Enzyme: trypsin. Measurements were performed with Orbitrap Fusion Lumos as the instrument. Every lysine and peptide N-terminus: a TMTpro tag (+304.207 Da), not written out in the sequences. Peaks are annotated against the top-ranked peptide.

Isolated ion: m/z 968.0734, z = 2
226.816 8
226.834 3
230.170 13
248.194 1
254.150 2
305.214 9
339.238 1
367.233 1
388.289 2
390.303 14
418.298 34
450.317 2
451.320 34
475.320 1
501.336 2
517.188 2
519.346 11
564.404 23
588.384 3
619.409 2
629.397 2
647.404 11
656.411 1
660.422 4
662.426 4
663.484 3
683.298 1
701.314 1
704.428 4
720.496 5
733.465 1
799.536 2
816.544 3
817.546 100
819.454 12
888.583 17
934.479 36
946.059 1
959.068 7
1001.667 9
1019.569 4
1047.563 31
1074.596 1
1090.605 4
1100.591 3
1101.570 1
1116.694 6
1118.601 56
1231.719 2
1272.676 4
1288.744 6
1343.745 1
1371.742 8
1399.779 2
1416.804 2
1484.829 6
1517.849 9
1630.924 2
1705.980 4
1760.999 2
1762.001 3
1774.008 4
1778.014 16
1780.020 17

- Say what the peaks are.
  - y1, 451.320
- y2, 564.404
- y4, 720.496
- y5, 817.546
- y6, 888.583
- y7, 1001.667
- y7++, 501.336
- y8, 1116.694
- y9, 1231.719
- y10, 1288.744
- y11, 1416.804
- y12, 1517.849
- b1, 418.298
- b2, 519.346
- b3, 647.404
- b4, 704.428
- b5, 819.454
- b6, 934.479
- b7, 1047.563
- b8, 1118.601
- b10, 1272.676
- b11, 1371.742
- b12, 1484.829
- y11-NH3, 1399.779
- b3-H2O, 629.397
- b8-H2O, 1100.591
- b8-NH3, 1101.570
- a1, 390.303
- a3, 619.409
- a7, 1019.569
- a8, 1090.605
- a11, 1343.745
- precursor-H2O++, 959.068
- internal PGV, 254.150
- internal PGVL, 367.233
- tag ion, 305.214

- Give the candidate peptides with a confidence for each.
  - ITQGDDLAPGVLK: secure

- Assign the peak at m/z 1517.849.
  The signal at m/z 1517.849 corresponds to y12, namely the last 12 residues (TQGDDLAPGVLK), charge 1+.